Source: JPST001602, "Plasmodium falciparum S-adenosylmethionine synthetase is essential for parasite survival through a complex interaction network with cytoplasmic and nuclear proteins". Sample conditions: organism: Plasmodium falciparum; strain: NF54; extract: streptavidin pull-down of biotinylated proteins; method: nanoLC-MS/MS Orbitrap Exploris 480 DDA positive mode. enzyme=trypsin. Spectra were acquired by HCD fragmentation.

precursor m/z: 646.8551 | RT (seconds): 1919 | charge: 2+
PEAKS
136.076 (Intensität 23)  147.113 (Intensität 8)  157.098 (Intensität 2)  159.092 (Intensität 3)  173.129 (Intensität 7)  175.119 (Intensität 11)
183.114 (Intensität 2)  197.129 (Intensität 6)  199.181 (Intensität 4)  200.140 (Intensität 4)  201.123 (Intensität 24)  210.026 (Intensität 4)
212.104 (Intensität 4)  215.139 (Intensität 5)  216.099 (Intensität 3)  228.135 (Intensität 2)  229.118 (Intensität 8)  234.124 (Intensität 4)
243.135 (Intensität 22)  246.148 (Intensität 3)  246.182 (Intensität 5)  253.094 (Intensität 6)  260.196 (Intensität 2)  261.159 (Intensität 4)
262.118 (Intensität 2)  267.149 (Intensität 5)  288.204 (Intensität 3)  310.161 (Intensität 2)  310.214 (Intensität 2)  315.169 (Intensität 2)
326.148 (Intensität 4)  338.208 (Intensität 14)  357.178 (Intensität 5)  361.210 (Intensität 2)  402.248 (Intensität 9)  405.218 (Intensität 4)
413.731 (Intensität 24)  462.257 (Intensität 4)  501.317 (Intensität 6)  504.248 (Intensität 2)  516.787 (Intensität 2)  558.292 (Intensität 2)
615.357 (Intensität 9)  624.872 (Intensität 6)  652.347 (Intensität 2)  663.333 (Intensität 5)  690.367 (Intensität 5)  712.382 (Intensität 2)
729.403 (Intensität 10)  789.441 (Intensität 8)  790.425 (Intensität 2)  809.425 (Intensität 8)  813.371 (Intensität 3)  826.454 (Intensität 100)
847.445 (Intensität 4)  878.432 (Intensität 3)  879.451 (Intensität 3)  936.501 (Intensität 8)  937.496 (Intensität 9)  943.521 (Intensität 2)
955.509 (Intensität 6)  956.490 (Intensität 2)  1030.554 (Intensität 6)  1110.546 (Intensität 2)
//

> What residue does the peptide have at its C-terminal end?
R, that is, arginine.

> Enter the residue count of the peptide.
Its length is 11 residues.

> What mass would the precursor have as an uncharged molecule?
The neutral mass is 1291.696 Da, from (m/z − 1.00728) × 2.

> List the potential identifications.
{"(-17.03)-QILEPNNVNLR": "very high"}

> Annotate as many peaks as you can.
y1+ (175.119) | y2+ (288.204) | y3+ (402.248) | y4+ (501.317) | y5+ (615.357) | y6+ (729.403) | y7+ (826.454) | y7++ (413.731) | b3+ (338.208) | y6-NH3+ (712.382) | y7-NH3+ (809.425) | y7-NH3++ (405.218) | y8-H2O+ (937.496) | a2+ (197.129) | a3+ (310.214) | int. NL-CO (200.140) | int. PN (212.104) | int. LE-CO (215.139) | int. NL (228.135) | int. LE (243.135) | int. PNN (326.148) | int. PNNVNL (652.347)

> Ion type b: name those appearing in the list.
b3.

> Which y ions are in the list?
y1, y2, y3, y4, y5, y6 and y7.

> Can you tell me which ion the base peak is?
It is y7+ at m/z 826.454: the last 7 residues (PNNVNLR), charge 1+.